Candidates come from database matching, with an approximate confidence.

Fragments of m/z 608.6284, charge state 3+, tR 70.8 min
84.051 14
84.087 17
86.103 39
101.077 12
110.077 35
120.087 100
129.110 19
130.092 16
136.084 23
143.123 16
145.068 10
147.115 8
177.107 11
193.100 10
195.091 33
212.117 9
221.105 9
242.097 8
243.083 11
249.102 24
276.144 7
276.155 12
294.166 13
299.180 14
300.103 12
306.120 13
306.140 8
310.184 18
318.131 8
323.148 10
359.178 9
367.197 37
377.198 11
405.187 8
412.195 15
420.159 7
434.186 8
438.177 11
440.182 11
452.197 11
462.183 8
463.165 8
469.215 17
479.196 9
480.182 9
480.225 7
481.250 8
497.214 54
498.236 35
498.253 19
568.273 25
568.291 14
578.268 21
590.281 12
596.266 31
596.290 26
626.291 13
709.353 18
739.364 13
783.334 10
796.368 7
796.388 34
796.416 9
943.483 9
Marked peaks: 147.115: y1 +K, 310.184: y2 +Y, 367.197: y3 +G, 498.236: y4 +M, 626.291: y5 +Q, 739.364: y6 +I, 796.416: y7 +G, 943.483: y8 +F, 440.182: b4, 497.214: b5 +G, 249.102: b5^2, 596.290: b6 +V, 709.353: b7 +I, 480.225: y4-H2O, 479.196: b5-H2O, 480.182: b5-NH3, 578.268: b6-H2O, 412.195: a4, 469.215: a5, 568.291: a6, 323.148: int(QHG)
Candidate: SSQHGVIN[Deamidated]GFGIQMGYK
How sure: 0.75
Also possible: SSQHGVINGFGIQMGYK via the M+1 peak (0.20)

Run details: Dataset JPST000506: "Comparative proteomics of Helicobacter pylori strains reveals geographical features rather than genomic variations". Sample conditions: organism: Helicobacter pylori. Protein digestion was performed with trypsin.